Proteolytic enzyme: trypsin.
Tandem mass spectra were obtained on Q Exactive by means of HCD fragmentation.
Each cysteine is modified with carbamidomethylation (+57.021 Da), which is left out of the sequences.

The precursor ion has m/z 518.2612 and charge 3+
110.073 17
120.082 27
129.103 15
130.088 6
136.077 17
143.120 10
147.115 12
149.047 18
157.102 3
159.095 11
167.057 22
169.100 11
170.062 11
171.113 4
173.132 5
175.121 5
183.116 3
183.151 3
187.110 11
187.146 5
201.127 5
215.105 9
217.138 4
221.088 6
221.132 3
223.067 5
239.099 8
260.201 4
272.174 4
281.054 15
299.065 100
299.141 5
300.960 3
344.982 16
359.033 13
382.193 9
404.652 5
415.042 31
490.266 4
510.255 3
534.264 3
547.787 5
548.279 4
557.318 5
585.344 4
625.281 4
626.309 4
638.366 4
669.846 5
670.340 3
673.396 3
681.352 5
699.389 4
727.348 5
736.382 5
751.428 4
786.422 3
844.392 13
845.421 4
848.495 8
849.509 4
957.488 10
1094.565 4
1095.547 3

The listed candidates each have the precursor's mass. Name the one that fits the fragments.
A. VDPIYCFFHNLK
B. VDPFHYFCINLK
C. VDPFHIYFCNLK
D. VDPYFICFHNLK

VDPFHIYFCNLK, option C. Ion types: b and y; matched: 5 for A, 7 for B, 11 for C and 5 for D.

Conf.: 90%
Fragment annotation: y1 147.115; y2 260.201; y4 534.264; y5 681.352; y6 844.392; y7 957.488; y8 1094.565; y8(2+) 547.787; y10(2+) 669.846; y11(2+) 727.348; b2 215.105; b8(2+) 510.255; y1-H2O 129.103; y1-NH3 130.088; a2 187.110; internal-PFH 382.193; H immonium 110.073; F immonium 120.082; Y immonium 136.077